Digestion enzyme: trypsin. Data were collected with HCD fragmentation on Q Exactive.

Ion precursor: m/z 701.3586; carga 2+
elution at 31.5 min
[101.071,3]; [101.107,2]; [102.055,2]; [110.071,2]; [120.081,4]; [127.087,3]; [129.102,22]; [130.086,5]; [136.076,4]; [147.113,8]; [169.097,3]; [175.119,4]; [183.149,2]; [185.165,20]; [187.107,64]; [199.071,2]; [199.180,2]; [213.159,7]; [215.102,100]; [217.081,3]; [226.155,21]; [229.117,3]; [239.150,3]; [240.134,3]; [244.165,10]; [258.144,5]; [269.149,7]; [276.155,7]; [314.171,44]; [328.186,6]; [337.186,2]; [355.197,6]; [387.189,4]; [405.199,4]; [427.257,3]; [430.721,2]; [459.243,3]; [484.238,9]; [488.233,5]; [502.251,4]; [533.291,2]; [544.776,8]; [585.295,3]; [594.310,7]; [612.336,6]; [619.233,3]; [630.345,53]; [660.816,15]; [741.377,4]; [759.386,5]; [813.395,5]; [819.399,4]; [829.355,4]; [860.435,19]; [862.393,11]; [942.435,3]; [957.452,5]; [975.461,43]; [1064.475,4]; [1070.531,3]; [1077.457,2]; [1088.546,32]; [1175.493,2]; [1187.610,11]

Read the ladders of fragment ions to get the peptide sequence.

The precursor has m/z 701.3586 and charge 2+, which gives a neutral mass of 1400.703 Da.

Reading from the C-terminal end, the y series starts at water plus a proton (19.018):
y1 147.113: +128.095 = K
y2 276.155: +129.042 = E
y3 405.199: +129.044 = E
y4 533.291: +128.092 = K
y5 630.345: +97.054 = P
y6 759.386: +129.041 = E
y7 860.435: +101.049 = T
y8 975.461: +115.026 = D
y9 1088.546: +113.085 = L/I
y10 1187.610: +99.064 = V
From the last y ion up to MH+: 214.10 = a gap (could be D + V, in either order)

Starting from a proton (1.007), the b series reads from the N-terminus:
b2 215.102: +214.095 = a gap (could be D + V, in either order)
b3 314.171: +99.069 = V
b4 427.257: +113.086 = L/I

What the steps support is [214.095 Da]VLDTEPKEEK; they leave the rest open. Any L could be I.

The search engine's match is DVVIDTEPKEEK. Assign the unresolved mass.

214.095 Da is DV, whose residues add up to 214.095.
Calculated mass 1400.703 Da; observed 1400.703 Da.

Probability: 99%
Explained peaks: 215.10 = b2+, 187.11 = a2+, 630.35 = y5+, 314.17 = b3+, 975.46 = y8+, 1088.55 = y9+, 129.10 = y1-H2O+, 226.16 = internal-PK, 185.17 = internal-VI-CO, 860.44 = y7+, 1187.61 = y10+, 484.24 = internal-EPKE, 147.11 = y1+, 544.78 = y9++, 213.16 = internal-VI, 594.31 = y10++, 276.16 = y2+, 328.19 = internal-VID, 355.20 = internal-EPK, 612.34 = y5-H2O+, 759.39 = y6+, 957.45 = y8-H2O+, 130.09 = y1-NH3+, 258.14 = y2-H2O+, 488.23 = y8++, 387.19 = y3-H2O+, 405.20 = y3+, 741.38 = y6-H2O+, 229.12 = internal-ID, 1070.53 = y9-H2O+, 427.26 = b4+, 217.08 = internal-DT, 337.19 = internal-EPK-H2O, 533.29 = y4+, 199.07 = internal-DT-H2O, 430.72 = y7++, 101.11 = immonium K, 102.06 = immonium E